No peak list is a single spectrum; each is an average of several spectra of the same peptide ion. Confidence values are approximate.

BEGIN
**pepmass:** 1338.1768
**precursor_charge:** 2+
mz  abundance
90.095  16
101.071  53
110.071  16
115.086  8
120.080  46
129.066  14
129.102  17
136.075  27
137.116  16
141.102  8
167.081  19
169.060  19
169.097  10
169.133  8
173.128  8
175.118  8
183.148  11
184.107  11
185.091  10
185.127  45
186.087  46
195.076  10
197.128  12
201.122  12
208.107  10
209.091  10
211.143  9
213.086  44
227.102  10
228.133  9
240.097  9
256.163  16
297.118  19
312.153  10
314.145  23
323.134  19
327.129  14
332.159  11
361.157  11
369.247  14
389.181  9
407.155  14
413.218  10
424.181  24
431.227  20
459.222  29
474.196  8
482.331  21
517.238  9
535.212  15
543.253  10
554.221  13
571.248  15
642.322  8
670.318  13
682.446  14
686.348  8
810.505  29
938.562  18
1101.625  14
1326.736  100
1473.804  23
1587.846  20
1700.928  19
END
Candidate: GQQPNPDFVLN(deam)FPQYQ(deam)GASILLAR
Conf.: very low
Could also be: GQQPN(deam)PDFVLN(deam)FPQYQGASILLAR [very low]; GQQPNPDFVLN(deam)FPQ(deam)YQGASILLAR [very low]; GQQPN(deam)PDFVLNFPQYQ(deam)GASILLAR [very low]
What each peak is, taking the likeliest candidate: imm(Q) at 101.071; imm(F) at 120.080; imm(Y) at 136.075; b2-NH3 at 169.060; y1 at 175.118; b2 at 186.087; b3-NH3 at 297.118; b3 at 314.145

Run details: This one is from Escherichia coli. Fragmentation was done with HCD.